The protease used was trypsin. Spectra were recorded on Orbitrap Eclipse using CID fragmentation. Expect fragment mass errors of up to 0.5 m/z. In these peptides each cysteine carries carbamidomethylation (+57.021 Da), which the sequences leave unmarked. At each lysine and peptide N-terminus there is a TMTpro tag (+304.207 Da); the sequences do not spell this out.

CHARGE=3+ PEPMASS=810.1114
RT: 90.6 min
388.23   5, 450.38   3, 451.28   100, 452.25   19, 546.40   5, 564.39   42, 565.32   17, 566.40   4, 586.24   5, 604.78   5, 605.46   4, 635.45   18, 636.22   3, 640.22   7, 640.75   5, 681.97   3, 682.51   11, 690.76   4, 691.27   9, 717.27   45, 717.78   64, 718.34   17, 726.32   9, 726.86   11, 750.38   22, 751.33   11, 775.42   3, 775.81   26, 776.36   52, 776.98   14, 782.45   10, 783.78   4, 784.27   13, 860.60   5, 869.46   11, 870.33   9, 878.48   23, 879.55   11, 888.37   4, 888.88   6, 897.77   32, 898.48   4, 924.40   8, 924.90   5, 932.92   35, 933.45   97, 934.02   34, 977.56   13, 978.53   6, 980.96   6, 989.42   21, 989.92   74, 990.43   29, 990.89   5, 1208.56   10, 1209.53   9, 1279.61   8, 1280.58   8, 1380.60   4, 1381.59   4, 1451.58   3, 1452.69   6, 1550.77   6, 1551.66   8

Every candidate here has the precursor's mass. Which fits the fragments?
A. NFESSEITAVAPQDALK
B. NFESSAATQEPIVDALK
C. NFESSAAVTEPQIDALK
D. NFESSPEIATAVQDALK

The peptide is NFESSPEIATAVQDALK (D).

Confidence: 99%
Interpreted peaks: y1 451.28, b15++ 933.45, b16++ 989.92, b12++ 776.36, b11-H2O++ 717.27, y2 564.39, b14++ 897.77, y5 878.48, y4 750.38, y1 M+1 452.25, y3 635.45, y2 M+1 565.32, y6 977.56, y5 M+1 879.55, b5 869.46, y4 M+1 751.33, b11++ 726.86, b4 782.45, b8 1208.56, b8 M+1 1209.53, b10++ 691.27, b9 1279.61, b9 M+1 1280.58, b9++ 640.22, y6 M+1 978.53, b12 1550.77, y2-H2O 546.40, b8++ 604.78, b10 M+1 1381.59, b10 1380.60, b14-H2O++ 888.37, b11 1451.58, b10-H2O++ 681.97